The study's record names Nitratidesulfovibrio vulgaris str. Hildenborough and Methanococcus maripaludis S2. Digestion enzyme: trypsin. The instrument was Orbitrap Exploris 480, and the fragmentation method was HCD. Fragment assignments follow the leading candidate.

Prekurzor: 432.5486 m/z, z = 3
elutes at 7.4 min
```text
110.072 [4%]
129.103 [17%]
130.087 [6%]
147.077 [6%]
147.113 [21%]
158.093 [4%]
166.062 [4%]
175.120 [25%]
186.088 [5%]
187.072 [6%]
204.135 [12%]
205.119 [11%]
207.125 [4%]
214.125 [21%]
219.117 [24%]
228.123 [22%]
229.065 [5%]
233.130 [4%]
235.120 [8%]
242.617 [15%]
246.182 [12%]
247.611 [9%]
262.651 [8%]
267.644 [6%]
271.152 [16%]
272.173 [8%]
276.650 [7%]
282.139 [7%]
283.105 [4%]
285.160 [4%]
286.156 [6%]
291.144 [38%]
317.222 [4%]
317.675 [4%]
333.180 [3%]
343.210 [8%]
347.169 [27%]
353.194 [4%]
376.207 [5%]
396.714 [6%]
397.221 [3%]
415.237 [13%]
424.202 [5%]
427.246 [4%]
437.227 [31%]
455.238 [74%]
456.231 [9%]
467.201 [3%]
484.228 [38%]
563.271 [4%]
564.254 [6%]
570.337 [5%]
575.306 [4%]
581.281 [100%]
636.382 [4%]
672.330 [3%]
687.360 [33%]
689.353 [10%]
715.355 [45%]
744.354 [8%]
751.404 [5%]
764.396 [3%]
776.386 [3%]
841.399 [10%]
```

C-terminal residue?
Arginine (R)

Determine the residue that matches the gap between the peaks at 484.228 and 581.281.
Here the gap is 97.053, a match for proline (P) with its residue mass of 97.053.

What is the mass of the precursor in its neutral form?
From (m/z − 1.00728) × 3 we get 1294.624 Da.

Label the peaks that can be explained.
175.120 y1 +R
347.169 y3 +GD
484.228 y4 +H
242.617 y4²⁺
581.281 y5 +P
291.144 y5²⁺
841.399 y7 +PY
271.152 b2 +RN
455.238 b4 +PS
228.123 b4²⁺
276.650 b5²⁺ +P
715.355 b6 +Y
158.093 y1-NH3
467.201 y4-NH3
563.271 y5-H2O
564.254 y5-NH3
282.139 y5-H2O²⁺
437.227 b4-H2O
219.117 b4-H2O²⁺
267.644 b5-H2O²⁺
427.246 a4
687.360 a6
207.125 internal PH-CO
235.120 internal PH
110.072 immonium H

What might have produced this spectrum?
RNPSPYPHGDR (prob. 0.99)
Likely also present: SSNEIEGK (2+, m/z 432.21): y1 147.113, y2 204.135, y3 333.180, y5 575.306, y6 689.353, y7 776.386